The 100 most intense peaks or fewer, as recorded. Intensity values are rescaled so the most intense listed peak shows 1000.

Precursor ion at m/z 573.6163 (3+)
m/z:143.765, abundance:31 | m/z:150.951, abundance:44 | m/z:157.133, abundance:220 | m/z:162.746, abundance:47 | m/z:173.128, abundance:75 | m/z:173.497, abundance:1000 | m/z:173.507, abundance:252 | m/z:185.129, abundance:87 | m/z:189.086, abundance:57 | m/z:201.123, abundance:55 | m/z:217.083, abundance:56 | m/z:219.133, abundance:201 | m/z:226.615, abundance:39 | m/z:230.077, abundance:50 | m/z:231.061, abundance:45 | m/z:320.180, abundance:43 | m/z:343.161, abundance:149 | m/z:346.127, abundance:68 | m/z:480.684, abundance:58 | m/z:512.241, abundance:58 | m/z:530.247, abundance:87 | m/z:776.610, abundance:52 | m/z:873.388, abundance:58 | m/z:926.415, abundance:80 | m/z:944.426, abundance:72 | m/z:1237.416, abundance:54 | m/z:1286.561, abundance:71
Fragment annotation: 157.133: a2 | 185.129: b2 | 201.123: y2-H2O | 219.133: y2 | 320.180: y3 | 343.161: int LND | 346.127: int SEE | 512.241: b5-H2O | 530.247: b5 | 873.388: b8 | 926.415: b9-H2O | 944.426: b9 | 1286.561: b12
Proposed sequence: AISEELDN[Deamidated]ALNDITSL, 85%
Calculated mass: 1717.8258 Da
Precursor mass error: +0.7 ppm
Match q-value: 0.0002
Taxon: Sus scrofa

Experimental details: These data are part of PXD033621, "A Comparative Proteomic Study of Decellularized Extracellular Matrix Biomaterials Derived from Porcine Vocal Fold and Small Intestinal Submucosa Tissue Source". Sampled organism(s): Sus scrofa. Conditions of this sample: material: vocal fold; treatment: native (not decellularized). The digest was prepared with trypsin. Data were collected on Orbitrap Fusion.